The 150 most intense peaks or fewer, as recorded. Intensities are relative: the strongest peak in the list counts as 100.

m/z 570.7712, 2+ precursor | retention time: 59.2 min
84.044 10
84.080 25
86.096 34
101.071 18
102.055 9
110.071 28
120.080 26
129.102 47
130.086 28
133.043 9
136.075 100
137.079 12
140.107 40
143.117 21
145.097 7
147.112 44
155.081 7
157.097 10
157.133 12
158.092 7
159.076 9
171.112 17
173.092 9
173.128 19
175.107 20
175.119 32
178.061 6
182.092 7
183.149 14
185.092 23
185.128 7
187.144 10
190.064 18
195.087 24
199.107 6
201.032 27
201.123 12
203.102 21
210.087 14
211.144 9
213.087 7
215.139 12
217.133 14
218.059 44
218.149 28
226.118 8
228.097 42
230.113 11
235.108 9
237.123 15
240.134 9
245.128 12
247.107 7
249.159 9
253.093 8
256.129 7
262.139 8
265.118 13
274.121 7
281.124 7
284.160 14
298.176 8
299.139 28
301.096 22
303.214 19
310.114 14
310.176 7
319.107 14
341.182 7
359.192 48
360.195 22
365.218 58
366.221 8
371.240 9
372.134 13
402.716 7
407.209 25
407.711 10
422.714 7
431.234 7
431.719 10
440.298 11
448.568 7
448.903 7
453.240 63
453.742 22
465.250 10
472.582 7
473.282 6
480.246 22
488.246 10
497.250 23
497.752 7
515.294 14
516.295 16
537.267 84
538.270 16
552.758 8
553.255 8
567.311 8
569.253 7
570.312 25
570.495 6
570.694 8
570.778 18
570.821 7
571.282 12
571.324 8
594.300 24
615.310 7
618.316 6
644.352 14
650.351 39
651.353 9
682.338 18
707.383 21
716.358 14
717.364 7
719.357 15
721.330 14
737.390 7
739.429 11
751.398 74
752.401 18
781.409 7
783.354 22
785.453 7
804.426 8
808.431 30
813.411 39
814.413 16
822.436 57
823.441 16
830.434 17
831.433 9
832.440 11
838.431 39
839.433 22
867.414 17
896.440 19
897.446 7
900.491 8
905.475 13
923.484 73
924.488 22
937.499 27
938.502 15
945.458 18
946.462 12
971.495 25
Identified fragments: 84.08 K-NH3 immonium, 86.10 L/I immonium, 120.08 F immonium, 129.10 y1-H2O, 130.09 y1-NH3, 133.04 C(cam) immonium, 147.11 y1, 190.06 a2, 201.12 y2-NH3, 218.06 b2, 218.15 y2, 301.10 b3-H2O, 319.11 b3, 365.22 y3, 366.22 y3 iso1, 372.13 b4-H2O, 402.72 y8-H2O^2, 453.24 y9-H2O^2, 453.74 y9-H2O^2 iso1, 480.25 y4, 537.27 y5, 538.27 y5 iso1, 650.35 y6, 651.35 y6 iso1, 751.40 y7, 752.40 y7 iso1, 804.43 y8-H2O, 822.44 y8, 823.44 y8 iso1, 905.48 y9-H2O, 923.48 y9, 924.49 y9 iso1
Proposed peptide: GC(cam)TATLGN(deam)FAK
Confidence in the match: very strong
Modifications: carbamidomethylation on C2 and deamidation on N8; Precursor error: -0.2 ppm; Matched intensity: 36%; Cleavages seen: 9 of 10; From protein: Small ribosomal subunit protein uS5 (RPS2, P15880)

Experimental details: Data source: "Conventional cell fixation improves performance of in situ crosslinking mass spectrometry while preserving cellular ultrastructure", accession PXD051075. Organisms in this study: Escherichia coli and Homo sapiens. Conditions of this sample: strain: A549; material: cells; treatment: 4% formaldehyde fixation; dose: 1 mM labeling reagent; time: 30 min labeling; medium: Ham's F-12K with 10% FBS. Proteins were cut into peptides with trypsin. Fragmentation by HCD; spectra measured on Orbitrap Eclipse.